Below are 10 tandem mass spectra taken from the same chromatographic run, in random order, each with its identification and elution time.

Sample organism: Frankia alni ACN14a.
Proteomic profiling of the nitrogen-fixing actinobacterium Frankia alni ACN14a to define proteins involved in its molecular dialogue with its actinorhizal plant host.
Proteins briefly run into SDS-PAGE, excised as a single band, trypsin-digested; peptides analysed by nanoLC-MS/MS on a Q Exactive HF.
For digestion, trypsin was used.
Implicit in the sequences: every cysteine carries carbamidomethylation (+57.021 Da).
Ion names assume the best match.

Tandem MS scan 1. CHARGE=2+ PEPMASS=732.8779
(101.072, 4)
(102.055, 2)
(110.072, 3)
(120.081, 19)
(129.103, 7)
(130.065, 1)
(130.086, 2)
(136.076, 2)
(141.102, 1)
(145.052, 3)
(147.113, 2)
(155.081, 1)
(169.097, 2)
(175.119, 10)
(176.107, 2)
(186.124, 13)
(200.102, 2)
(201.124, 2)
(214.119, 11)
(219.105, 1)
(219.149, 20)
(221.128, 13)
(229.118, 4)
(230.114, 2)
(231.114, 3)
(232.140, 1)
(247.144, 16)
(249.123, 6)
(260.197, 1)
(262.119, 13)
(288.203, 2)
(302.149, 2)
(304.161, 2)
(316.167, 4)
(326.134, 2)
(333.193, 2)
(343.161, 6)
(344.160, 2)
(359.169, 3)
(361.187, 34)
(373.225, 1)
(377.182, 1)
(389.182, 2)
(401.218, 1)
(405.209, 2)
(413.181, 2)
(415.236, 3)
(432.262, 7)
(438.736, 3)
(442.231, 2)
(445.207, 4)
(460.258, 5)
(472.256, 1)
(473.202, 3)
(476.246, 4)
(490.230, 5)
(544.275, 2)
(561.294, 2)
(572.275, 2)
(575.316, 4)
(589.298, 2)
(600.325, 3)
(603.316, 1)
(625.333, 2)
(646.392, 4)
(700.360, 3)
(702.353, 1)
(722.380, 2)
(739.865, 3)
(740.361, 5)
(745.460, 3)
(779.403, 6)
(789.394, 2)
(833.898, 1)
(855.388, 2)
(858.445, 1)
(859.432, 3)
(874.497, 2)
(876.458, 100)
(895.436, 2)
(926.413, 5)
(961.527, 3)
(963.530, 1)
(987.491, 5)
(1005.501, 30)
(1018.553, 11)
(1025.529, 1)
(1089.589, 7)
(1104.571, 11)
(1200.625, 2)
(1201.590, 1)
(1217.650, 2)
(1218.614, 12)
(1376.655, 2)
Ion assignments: 175.119 y1, 304.161 y2, 405.209 y3, 476.246 y4, 575.316 y5, 722.380 y6, 779.403 y7, 876.458 y8, 438.736 y8^2+, 1005.501 y9, 1104.571 y10, 1218.614 y11, 247.144 b2, 361.187 b3, 460.258 b4, 589.298 b5, 858.445 y8-H2O, 859.432 y8-NH3, 987.491 y9-H2O, 544.275 y10-NH3^2+, 1201.590 y11-NH3, 344.160 b3-NH3, 572.275 b5-NH3, 219.149 a2, 333.193 a3, 432.262 a4, 155.081 int(PG), 186.124 int(NV-CO), 201.124 int(VE-CO), 214.119 int(NV), 229.118 int(VE), 262.119 int(FN), 302.149 int(PGF), 343.161 int(NVE), 401.218 int(PGFV), 472.256 int(PGFVA), 490.230 int(FNVE), 102.055 imm. E, 120.081 imm. F
Proposed peptide: VFNVEPGFVATER
Est. probability: 0.99
Further peaks fit a co-eluting peptide: FTQAGSEVSTLLGR (2+), giving 232.140 y2, 249.123 b2, 377.182 b3, 646.392 y6, 745.460 y7, 874.497 y8, 961.527 y9, 1018.553 y10, 1089.589 y11, 1217.650 y12
RT (min): 48.2

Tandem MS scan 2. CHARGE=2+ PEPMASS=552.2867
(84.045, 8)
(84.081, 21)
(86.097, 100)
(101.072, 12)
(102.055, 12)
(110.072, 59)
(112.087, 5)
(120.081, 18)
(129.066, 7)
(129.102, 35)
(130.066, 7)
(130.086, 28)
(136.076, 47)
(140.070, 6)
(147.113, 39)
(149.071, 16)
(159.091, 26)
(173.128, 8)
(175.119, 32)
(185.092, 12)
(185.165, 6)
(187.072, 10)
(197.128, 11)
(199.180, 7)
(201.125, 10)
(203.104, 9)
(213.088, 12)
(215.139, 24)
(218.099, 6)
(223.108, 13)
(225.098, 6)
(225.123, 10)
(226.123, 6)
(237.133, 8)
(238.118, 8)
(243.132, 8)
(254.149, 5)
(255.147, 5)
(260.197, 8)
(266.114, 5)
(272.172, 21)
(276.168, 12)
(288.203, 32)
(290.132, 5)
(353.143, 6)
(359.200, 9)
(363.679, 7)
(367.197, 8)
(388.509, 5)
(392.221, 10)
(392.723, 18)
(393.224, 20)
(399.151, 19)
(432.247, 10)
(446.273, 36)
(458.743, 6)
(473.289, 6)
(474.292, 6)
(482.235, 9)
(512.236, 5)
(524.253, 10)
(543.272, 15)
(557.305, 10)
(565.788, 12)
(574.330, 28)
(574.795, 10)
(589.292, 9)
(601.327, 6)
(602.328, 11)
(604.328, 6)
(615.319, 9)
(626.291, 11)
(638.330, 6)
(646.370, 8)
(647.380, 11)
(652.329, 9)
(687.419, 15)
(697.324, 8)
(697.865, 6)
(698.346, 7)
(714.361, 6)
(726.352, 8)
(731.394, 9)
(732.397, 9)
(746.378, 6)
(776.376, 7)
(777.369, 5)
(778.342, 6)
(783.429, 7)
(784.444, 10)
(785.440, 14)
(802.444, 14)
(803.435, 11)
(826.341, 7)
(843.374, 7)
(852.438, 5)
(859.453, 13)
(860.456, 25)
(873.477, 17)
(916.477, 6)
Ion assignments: 175.119 y1, 276.168 y2, 446.273 y4, 574.330 y5, 687.419 y6, 802.444 y7, 873.477 y8, 557.305 y5-NH3, 392.723 y7-H2O^2+, 213.088 b2-H2O, 399.151 b4-H2O, 512.236 b5-H2O, 102.055 a1, 203.104 a2, 84.045 imm. E-H2O, 86.097 imm. L/I, 101.072 imm. Q, 112.087 imm. R-NH3
Proposed peptide: ETADLQGITR
Est. probability: 0.99
RT (min): 30.1

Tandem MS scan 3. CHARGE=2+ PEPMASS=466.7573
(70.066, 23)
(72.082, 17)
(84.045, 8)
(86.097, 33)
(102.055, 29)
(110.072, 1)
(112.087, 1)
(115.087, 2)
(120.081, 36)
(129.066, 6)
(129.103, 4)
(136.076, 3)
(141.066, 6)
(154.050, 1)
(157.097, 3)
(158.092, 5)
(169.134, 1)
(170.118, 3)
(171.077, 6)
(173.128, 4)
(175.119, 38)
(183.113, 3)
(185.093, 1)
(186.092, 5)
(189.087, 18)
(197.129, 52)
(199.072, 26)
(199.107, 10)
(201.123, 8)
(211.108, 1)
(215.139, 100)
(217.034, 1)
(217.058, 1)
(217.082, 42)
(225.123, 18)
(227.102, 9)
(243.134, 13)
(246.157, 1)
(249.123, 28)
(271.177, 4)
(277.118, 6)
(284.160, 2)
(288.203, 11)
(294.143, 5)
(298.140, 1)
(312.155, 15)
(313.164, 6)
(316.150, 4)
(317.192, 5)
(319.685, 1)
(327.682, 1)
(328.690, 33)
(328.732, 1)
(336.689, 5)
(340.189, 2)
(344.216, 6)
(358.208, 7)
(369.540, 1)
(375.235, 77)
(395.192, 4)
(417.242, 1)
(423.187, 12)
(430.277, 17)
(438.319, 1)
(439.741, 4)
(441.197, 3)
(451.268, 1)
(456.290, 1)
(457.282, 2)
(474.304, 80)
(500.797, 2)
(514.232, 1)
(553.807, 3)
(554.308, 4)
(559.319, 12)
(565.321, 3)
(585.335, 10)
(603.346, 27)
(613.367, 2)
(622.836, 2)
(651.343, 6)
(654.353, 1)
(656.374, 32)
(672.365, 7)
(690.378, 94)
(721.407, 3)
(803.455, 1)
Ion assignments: 175.119 y1, 288.203 y2, 375.235 y3, 474.304 y4, 603.346 y5, 690.378 y6, 803.455 y7, 243.134 b2, 158.092 y1-NH3, 271.177 y2-NH3, 358.208 y3-NH3, 456.290 y4-H2O, 585.335 y5-H2O, 672.365 y6-H2O, 336.689 y6-H2O^2+, 225.123 b2-H2O, 312.155 b3-H2O, 441.197 b4-H2O, 102.055 a1, 215.139 a2, 173.128 int(LS-CO), 183.113 int(LS-H2O), 189.087 int(SE-CO), 199.072 int(SE-H2O), 201.123 int(LS), 217.082 int(SE), 298.140 int(SEV-H2O), 316.150 int(SEV), 72.082 imm. V, 84.045 imm. E-H2O, 86.097 imm. L/I, 112.087 imm. R-NH3
Proposed peptide: ELSEVSLR
Est. probability: 0.99
RT (min): 32.1

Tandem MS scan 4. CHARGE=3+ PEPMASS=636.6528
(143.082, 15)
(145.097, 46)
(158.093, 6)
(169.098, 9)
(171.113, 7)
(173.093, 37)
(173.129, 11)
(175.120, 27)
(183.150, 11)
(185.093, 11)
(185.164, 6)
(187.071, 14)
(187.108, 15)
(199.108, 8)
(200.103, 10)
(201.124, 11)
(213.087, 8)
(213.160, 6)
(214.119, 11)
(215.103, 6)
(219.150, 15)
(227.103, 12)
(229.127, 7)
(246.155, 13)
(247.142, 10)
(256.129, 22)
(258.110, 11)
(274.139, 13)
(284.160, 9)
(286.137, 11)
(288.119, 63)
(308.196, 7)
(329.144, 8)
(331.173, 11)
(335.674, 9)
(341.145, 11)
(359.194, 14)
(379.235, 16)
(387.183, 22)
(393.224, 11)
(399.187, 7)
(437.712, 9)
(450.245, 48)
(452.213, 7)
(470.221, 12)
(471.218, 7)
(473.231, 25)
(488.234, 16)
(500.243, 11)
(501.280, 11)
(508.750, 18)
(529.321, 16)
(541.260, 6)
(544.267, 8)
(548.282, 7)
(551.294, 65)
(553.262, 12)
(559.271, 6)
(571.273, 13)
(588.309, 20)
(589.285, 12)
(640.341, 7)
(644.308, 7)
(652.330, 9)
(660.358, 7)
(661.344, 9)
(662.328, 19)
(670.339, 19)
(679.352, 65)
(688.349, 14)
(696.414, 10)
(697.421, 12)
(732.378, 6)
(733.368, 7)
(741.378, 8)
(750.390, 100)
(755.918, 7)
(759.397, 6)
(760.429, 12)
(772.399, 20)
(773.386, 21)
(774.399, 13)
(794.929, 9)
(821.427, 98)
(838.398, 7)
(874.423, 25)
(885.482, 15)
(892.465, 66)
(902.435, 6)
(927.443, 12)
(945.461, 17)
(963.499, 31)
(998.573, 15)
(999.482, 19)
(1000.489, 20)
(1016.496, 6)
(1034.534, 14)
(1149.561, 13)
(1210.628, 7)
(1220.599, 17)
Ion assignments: 175.120 y1, 246.155 y2, 393.224 y3, 450.245 y4, 551.294 y5, 679.352 y6, 750.390 y7, 821.427 y8, 892.465 y9, 963.499 y10, 1034.534 y11, 1149.561 y12, 1220.599 y13, 173.093 b2, 288.119 b3, 387.183 b4, 488.234 b5, 589.285 b6, 688.349 b7, 759.397 b8, 874.423 b9, 945.461 b10, 1016.496 b11, 158.093 y1-NH3, 229.127 y2-NH3, 661.344 y6-H2O, 662.328 y6-NH3, 331.173 y6-H2O^2+, 732.378 y7-H2O, 733.368 y7-NH3, 470.221 b5-H2O, 571.273 b6-H2O, 670.339 b7-H2O, 741.378 b8-H2O, 927.443 b10-H2O, 145.097 a2, 359.194 a4, 660.358 a7, 143.082 int(AA), 171.113 int(VA), 173.129 int(VT-CO), 187.071 int(AD), 187.108 int(DV-CO), 200.103 int(AQ), 201.124 int(VT), 214.119 int(AAA), 215.103 int(DV), 258.110 int(ADA), 329.144 int(ADAA)
Proposed peptide: TADVTTVADAAAAAQTGFAR
Est. probability: 0.99
Further peaks fit a co-eluting peptide: FVAPPIAPLPENASGPTAR (3+), giving 247.142 b2, 501.280 y5, 588.309 y6, 773.386 y8, 902.435 y9, 999.482 y10
RT (min): 51.6

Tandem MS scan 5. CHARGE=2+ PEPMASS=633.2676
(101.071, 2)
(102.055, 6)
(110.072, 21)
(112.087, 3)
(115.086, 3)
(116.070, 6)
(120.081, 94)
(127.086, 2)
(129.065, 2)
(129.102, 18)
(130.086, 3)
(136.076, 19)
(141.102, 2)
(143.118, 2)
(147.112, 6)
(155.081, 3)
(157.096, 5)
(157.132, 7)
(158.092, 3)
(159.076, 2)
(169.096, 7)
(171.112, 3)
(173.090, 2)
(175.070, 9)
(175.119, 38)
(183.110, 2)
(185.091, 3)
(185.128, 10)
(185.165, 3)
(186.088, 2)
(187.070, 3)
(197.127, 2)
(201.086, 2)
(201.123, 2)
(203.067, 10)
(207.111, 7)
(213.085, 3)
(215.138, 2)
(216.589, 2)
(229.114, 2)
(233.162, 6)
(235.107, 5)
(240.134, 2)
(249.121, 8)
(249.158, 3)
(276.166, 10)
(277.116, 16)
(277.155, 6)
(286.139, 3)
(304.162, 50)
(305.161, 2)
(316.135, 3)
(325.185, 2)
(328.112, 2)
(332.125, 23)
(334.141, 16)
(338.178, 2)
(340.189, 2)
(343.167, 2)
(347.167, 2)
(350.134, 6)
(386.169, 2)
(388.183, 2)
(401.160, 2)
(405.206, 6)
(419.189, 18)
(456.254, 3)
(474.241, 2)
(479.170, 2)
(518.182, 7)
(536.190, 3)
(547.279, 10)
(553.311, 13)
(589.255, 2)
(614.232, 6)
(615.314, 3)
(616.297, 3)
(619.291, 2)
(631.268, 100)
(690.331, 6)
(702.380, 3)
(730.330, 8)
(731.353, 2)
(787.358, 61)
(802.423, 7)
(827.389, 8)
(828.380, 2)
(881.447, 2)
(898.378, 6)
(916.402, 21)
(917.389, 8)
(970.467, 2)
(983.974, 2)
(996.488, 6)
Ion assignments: 175.119 y1, 304.162 y2, 419.189 y3, 631.268 y5, 316.135 y5^2+, 730.330 y6, 787.358 y7, 916.402 y8, 203.067 b2, 350.134 b3, 479.170 b4, 536.190 b5, 158.092 y1-NH3, 898.378 y8-H2O, 332.125 b3-H2O, 518.182 b5-H2O, 175.070 a2, 129.102 int(GV-CO), 157.096 int(GV), 159.076 int(EG-CO), 187.070 int(EG), 197.127 int(VP), 207.111 int(SF-CO), 235.107 int(SF), 249.121 int(FE-CO), 277.116 int(FE), 286.139 int(EGV), 328.112 int(PDD), 334.141 int(FEG), 102.055 imm. E, 112.087 imm. R-NH3, 120.081 imm. F
Proposed peptide: DSFEGVPDDER
Est. probability: 0.99
RT (min): 32.5

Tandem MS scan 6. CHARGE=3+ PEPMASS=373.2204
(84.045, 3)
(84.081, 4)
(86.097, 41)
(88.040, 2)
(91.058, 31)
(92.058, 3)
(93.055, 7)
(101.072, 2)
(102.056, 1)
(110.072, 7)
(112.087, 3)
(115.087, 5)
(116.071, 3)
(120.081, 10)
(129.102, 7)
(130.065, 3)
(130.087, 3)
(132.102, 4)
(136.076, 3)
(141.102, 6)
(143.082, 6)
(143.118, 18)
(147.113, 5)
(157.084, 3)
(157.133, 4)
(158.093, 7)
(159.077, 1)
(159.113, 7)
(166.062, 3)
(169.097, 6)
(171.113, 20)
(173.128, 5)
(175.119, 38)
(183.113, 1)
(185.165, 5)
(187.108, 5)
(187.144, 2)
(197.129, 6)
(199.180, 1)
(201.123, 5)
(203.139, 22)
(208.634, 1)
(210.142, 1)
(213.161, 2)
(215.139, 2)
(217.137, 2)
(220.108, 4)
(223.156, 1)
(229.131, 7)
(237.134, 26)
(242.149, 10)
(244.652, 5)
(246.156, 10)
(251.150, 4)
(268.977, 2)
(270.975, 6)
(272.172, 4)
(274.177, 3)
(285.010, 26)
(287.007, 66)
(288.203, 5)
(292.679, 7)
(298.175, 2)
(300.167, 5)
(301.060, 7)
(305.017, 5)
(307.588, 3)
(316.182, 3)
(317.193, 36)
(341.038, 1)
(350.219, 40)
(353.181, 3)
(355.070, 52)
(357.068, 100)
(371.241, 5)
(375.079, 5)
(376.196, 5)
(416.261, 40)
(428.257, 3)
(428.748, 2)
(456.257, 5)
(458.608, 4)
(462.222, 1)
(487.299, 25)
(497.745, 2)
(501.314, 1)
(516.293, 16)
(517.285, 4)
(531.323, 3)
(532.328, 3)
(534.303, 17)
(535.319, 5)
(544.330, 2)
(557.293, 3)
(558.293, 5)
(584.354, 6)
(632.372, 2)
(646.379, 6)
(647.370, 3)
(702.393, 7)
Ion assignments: 175.119 y1, 246.156 y2, 317.193 y3, 416.261 y4, 208.634 y4^2+, 487.299 y5, 584.354 y6, 292.679 y6^2+, 237.134 b2, 350.219 b3, 534.303 b5, 316.182 b6^2+, 702.393 b7, 158.093 y1-NH3, 229.131 y2-NH3, 300.167 y3-NH3, 516.293 b5-H2O, 242.149 int(AVA), 298.175 int(LPS), 353.181 int(PSPA), 86.097 imm. L/I, 110.072 imm. H, 112.087 imm. R-NH3
Proposed peptide: VHLPSPAVAAR
Est. probability: 0.99
RT (min): 27.7

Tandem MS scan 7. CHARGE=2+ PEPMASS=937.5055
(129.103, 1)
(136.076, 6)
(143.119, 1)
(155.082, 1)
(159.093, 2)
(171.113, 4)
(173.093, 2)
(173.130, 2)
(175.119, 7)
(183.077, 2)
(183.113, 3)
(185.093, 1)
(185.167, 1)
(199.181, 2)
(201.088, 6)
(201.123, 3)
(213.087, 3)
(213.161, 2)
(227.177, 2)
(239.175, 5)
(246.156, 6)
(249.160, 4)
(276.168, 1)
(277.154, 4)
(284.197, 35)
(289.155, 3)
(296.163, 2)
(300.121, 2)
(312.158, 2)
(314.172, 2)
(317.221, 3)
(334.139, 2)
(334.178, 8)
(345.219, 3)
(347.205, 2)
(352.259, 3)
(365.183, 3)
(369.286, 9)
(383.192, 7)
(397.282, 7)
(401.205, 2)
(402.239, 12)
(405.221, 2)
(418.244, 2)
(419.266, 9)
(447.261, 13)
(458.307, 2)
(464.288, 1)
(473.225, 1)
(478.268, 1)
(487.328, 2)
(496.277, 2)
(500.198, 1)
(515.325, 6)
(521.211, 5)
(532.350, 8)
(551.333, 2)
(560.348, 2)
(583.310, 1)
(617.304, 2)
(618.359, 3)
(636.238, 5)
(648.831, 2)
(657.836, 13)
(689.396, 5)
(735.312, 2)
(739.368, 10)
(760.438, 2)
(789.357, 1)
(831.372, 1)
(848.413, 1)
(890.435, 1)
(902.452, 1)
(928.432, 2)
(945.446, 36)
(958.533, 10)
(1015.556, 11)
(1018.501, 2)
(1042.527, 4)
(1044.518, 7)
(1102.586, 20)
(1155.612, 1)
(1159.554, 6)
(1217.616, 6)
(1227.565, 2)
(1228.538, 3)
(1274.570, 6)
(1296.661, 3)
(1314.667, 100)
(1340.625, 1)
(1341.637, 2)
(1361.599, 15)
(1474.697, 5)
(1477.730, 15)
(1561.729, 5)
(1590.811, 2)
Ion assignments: 175.119 y1, 276.168 y2, 347.205 y3, 418.244 y4, 618.359 y6, 689.396 y7, 760.438 y8, 958.533 y10, 1015.556 y11, 1102.586 y12, 1217.616 y13, 1314.667 y14, 657.836 y14^2+, 1477.730 y15, 739.368 y15^2+, 1590.811 y16, 171.113 b2, 284.197 b3, 397.282 b4, 560.348 b5, 1296.661 y14-H2O, 648.831 y14-H2O^2+, 143.119 a2, 369.286 a4, 532.350 a5, 155.082 int(GP), 173.093 int(TA), 173.130 int(SL-CO), 183.113 int(SL-H2O), 185.093 int(PD-CO), 199.181 int(LL-CO), 201.123 int(SL), 213.087 int(PD), 227.177 int(LL), 249.160 int(LY-CO), 277.154 int(LY), 300.121 int(PDS), 447.261 int(GLLY), 136.076 imm. Y
Proposed peptide: LGLLYPDSGPTAASLAATR
Est. probability: 0.99
RT (min): 53.9

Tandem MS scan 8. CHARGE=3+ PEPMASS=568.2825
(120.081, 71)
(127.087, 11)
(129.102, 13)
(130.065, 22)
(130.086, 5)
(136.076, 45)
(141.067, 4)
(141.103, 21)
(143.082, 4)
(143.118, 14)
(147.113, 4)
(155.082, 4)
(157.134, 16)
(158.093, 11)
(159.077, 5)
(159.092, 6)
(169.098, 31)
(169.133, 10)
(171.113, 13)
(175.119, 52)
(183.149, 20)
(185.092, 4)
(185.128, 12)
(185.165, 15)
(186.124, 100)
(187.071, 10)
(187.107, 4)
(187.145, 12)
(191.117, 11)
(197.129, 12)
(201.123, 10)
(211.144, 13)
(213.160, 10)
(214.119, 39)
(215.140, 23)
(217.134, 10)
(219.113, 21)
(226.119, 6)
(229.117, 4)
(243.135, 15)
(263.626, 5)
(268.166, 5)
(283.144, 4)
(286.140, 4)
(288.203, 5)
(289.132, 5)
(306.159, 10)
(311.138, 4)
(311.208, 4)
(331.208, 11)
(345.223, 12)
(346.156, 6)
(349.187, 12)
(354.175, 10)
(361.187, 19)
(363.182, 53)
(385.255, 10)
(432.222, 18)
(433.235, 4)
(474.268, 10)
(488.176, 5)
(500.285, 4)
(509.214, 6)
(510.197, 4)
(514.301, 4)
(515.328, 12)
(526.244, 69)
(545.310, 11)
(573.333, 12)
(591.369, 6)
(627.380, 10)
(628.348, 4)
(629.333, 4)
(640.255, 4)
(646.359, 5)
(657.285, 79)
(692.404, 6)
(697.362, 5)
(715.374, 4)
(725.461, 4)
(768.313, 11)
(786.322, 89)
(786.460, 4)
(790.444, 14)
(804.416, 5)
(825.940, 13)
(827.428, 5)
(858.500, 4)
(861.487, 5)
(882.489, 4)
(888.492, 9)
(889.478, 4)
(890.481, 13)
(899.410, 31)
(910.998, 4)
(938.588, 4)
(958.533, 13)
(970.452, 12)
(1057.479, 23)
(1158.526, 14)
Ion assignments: 175.119 y1, 306.159 y2, 363.182 y3, 526.244 y4, 263.626 y4^2+, 657.285 y5, 786.322 y6, 899.410 y7, 970.452 y8, 1057.479 y9, 1158.526 y10, 214.119 b2, 361.187 b3, 432.222 b4, 545.310 b5, 646.359 b6, 804.416 b8, 158.093 y1-NH3, 289.132 y2-NH3, 346.156 y3-NH3, 509.214 y4-NH3, 640.255 y5-NH3, 768.313 y6-H2O, 628.348 b6-H2O, 629.333 b6-NH3, 715.374 b7-H2O, 186.124 a2, 141.067 int(SA-H2O), 157.134 int(AL-CO), 159.077 int(SA), 185.128 int(AL), 187.145 int(LT-CO), 191.117 int(FA-CO), 197.129 int(LT-H2O), 215.140 int(LT), 219.113 int(FA), 243.135 int(LE), 120.081 imm. F, 136.076 imm. Y
Proposed peptide: NVFALTSALEMYGMR
Est. probability: 0.99
RT (min): 59.3

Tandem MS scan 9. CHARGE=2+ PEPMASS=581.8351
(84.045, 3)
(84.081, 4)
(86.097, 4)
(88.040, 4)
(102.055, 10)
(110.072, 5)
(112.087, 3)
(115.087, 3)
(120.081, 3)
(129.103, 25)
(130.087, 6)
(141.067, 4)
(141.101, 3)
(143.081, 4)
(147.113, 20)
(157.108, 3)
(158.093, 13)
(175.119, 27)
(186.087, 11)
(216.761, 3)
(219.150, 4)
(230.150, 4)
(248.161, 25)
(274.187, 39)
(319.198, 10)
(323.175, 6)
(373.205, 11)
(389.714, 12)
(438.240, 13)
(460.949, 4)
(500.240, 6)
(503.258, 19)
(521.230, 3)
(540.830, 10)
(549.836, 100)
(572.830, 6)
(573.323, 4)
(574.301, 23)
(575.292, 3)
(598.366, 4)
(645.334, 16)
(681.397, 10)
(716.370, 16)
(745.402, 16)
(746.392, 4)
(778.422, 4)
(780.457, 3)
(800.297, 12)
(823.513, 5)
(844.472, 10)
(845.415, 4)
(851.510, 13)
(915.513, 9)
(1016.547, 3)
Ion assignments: 147.113 y1, 248.161 y2, 319.198 y3, 598.366 b6, 745.402 b7, 373.205 b7^2+, 844.472 b8, 915.513 b9, 1016.547 b10, 129.103 y1-H2O, 130.087 y1-NH3, 230.150 y2-H2O, 438.240 y9-H2O^2+, 851.510 b9-CH4SO, 549.836 parent-CH4SO^2+, 572.830 parent-H2O^2+, 573.323 parent-NH3^2+, 84.081 imm. K-NH3, 86.097 imm. L/I, 112.087 imm. R-NH3
Proposed peptide: RIIASGM[Oxidation]VATK
Est. probability: 0.99
RT (min): 15.8

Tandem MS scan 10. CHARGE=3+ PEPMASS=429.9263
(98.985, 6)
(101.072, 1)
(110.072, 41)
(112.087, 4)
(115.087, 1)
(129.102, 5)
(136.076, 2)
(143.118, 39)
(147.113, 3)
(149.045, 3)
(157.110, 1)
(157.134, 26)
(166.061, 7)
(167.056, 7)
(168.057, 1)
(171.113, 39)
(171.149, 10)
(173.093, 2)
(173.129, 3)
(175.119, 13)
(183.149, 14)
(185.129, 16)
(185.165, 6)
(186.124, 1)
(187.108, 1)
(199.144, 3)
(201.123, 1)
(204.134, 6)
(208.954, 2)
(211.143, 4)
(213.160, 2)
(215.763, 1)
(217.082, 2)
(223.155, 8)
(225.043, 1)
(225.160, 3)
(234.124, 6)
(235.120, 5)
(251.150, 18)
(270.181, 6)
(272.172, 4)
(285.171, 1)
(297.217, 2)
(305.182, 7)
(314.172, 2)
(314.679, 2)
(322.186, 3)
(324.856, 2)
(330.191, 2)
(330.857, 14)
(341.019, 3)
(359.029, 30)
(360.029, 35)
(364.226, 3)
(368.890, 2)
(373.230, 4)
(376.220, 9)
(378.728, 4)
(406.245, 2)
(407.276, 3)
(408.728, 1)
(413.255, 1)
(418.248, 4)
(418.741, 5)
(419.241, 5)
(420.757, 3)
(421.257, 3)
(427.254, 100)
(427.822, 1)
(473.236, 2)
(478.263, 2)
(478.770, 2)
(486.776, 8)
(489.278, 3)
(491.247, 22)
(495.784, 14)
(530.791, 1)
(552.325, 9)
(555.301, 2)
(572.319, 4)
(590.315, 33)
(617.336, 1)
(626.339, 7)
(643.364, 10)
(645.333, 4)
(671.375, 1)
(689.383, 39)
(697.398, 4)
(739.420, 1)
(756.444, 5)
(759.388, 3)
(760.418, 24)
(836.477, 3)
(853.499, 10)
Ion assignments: 175.119 y1, 272.172 y2, 643.364 y6, 322.186 y6^2+, 756.444 y7, 378.728 y7^2+, 853.499 y8, 427.254 y8^2+, 495.784 y9^2+, 330.857 y9^3+, 552.325 y10^2+, 406.245 y11^3+, 185.129 b2, 157.110 y1-H2O, 555.301 y5-NH3, 626.339 y6-NH3, 739.420 y7-NH3, 836.477 y8-NH3, 418.248 y8-H2O^2+, 418.741 y8-NH3^2+, 486.776 y9-H2O^2+, 157.134 a2, 419.241 int(HPIA), 110.072 imm. H, 112.087 imm. R-NH3
Proposed peptide: ALLHPIAGSRPR
Est. probability: 0.99
Further peaks fit a co-eluting peptide: VAVVDATGK (2+), giving 147.113 y1, 171.113 b2, 204.134 y2, 270.181 b3, 305.182 y3, 376.220 y4, 491.247 y5, 590.315 y6, 689.383 y7, 760.418 y8
RT (min): 20.0